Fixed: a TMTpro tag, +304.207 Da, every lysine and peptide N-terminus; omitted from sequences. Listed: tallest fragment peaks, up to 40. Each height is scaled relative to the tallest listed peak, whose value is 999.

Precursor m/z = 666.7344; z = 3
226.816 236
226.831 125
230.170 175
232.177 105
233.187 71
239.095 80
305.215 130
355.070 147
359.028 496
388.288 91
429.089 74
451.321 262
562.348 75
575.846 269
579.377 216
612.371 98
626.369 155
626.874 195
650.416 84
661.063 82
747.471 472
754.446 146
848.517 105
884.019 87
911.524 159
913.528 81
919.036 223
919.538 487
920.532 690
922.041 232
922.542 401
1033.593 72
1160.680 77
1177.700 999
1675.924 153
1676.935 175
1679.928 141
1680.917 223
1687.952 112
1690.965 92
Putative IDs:
* NNKGQTPAQK, 99%
Modifications: only the fixed ones
Elemental formula: C68[13C]21H151N19[15N]6O25
Monoisotopic mass: 1997.1840 Da
Explained intensity: 26%
Bond coverage: 6 of 9
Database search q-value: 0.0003
Order taken from the database: N1-K3, G4-Q5
Peaks accounted for:
* 305.215 = intact tag
* 451.321 = y1
* 562.348 = y2-NH3
* 575.846 = b5++
* 579.377 = y2
* 626.369 = b6++
* 626.874 = b6++ 13C
* 650.416 = y3
* 661.063 = precursor-NH3+++
* 747.471 = y4
* 848.517 = y5
* 1033.593 = y7

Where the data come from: Protease for the digest: trypsin. Note that the instrument was Orbitrap Fusion Lumos.